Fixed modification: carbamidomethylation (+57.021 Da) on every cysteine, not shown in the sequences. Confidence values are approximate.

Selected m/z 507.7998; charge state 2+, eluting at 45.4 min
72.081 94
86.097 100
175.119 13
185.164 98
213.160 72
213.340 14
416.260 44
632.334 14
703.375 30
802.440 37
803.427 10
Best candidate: VLVATDVAAR, probability 99%
Formula: C44H79N13O14
Backbone bonds with an ion: 5 of 9
Order not shown by the fragments: V1-L2, T5-D6, V7-A9
Explained peaks:
72.081: Imm-V
86.097: Imm-L/I
175.119: y1
185.164: a2
213.160: b2
416.260: y4
632.334: y6
703.375: y7
802.440: y8

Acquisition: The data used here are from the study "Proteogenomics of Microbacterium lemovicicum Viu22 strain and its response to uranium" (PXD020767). The analysed material came from Microbacterium sp. LEw-1055. Sample conditions: strain: Viu22. Proteolysis: trypsin. The experiment used Q Exactive HF as its mass spectrometer.